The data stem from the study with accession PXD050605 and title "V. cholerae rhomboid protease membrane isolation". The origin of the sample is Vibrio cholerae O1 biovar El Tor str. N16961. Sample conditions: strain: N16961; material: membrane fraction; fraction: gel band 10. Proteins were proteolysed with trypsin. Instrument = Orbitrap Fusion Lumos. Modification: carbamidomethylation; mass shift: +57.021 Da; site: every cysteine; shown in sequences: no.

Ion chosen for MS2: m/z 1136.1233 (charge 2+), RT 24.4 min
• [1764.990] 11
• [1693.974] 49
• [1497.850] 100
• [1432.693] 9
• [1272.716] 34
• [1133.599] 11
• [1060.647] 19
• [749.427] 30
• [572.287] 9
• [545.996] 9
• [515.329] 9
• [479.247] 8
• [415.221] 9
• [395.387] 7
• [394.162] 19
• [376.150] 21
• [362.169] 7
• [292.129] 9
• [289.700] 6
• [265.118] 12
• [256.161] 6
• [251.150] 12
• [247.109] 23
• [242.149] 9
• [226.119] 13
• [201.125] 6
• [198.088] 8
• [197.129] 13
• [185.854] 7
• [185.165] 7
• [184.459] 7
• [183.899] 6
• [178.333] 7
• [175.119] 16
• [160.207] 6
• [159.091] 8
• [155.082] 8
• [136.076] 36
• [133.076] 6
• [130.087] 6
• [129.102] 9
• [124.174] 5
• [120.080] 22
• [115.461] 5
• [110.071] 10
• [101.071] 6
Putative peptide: YTEIAPVPGAPDYVLGIINLR [90%]
Formula: C106H167N25O30
Theoretical neutral mass: 2270.2311 Da
Mass error: +0.4 ppm
Intensity explained: 64%
Backbone bonds with an ion: 9 of 20
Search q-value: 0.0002
Taxon: Vibrio cholerae
Fragment annotation:
imm. Y 136.076
internal-PG 155.082
y1 175.119
internal-PV 197.129
internal-PGA 226.119
b2-H2O 247.109
b2 265.118
b3-H2O 376.150
b3 394.162
internal-TEIA 415.221
y4 515.329
y14++ 749.427
y9 1060.647
y11 1272.716
y14 1497.850
y16 1693.974
y17 1764.990